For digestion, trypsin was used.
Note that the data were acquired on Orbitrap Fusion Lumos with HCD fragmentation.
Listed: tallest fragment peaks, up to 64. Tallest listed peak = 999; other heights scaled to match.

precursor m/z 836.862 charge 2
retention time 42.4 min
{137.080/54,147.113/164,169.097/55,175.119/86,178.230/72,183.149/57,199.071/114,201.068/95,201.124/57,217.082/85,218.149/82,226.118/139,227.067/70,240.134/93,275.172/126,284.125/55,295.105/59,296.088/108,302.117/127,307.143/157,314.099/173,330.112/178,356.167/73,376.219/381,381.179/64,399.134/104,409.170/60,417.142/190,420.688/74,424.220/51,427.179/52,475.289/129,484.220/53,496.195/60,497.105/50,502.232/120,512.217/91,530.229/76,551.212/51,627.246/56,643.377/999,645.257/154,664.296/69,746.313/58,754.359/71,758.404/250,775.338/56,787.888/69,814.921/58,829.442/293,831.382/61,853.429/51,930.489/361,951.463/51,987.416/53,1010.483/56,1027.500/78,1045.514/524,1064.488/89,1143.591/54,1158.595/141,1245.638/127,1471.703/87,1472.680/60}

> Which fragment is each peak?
{"y1": 147.113, "y2": 218.149, "y3": 275.172, "y4": 376.219, "y5": 475.289, "y7": 643.377, "y8": 758.404, "y9": 829.442, "y10": 930.489, "y11": 1045.514, "y12": 1158.595, "y13": 1245.638, "y2-NH3": 201.124, "y11-H2O": 1027.500, "b2-H3PO4": 201.068, "b3-H3PO4": 330.112, "b4-H3PO4": 417.142, "b4-H2O": 497.105, "b5-H3PO4": 530.229, "b6-H3PO4": 645.257, "internal PA": 169.097, "internal ES-H2O": 199.071, "internal ES": 217.082, "internal ADP": 284.125}

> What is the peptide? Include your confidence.
MS[Phospho]ESLDTADPAVTGAK
Confidence in the match: 0.98

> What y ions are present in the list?
y1, y2, y3, y4, y5, y7, y8, y9, y10, y11, y12 and y13.

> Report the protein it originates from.
Ras-related protein Rab-3A (Rab3a, P63011), residues 187 to 202.

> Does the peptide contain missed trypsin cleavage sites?
None were missed.